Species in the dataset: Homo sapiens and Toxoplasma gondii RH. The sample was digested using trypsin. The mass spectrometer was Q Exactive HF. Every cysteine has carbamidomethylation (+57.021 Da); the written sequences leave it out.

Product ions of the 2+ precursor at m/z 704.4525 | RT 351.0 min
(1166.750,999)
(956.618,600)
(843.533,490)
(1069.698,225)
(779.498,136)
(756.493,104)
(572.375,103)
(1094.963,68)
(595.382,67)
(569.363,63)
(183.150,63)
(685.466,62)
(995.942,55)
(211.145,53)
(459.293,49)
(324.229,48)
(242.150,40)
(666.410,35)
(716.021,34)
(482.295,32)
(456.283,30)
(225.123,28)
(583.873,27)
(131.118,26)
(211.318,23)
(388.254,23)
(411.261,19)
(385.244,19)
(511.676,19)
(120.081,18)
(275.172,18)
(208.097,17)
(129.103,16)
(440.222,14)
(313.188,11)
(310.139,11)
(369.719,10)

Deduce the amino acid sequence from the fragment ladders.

Converting the precursor at m/z 704.4525 (2+) to neutral mass gives 1406.890 Da.

y ladder as read from the C-terminus, with water plus a proton (19.018) as the base:
y? 275.172: +256.154 = a gap that fits K + Q (order open)
y? 388.254: +113.082 = L/I
y? 459.293: +71.039 = A
y? 572.375: +113.082 = L/I
y? 685.466: +113.091 = L/I
y? 756.493: +71.027 = A
y? 843.533: +87.040 = S
y? 956.618: +113.085 = L/I
y? 1069.698: +113.080 = L/I
y? 1166.750: +97.052 = P
Taking the last y ion from MH+ leaves 241.15 = a gap that fits L/I + Q (order open)

Result: <gap 241.15>PLLSALLAL<gap 256.154>, incomplete where a mass is shown. I and L are not distinguished.

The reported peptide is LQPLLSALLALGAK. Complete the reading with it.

241.15 = LQ (calculated 241.143)
256.154 = GAK (calculated 256.154)
The peptide's calculated mass is 1406.886 Da.

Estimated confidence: confident
Annotated peaks: 129.103 (y1-H2O); 183.150 (int PL-CO); 211.145 (int PL); 225.123 (b2-NH3); 242.150 (b2); 275.172 (y3); 313.188 (int ALGA); 324.229 (int PLL); 385.244 (int LLSA); 388.254 (y4); 411.261 (int PLLS); 459.293 (y5); 482.295 (int PLLSA); 572.375 (y6); 583.873 (y12^2); 595.382 (int PLLSAL); 685.466 (y7); 756.493 (y8); 843.533 (y9); 956.618 (y10); 1069.698 (y11); 1166.750 (y12)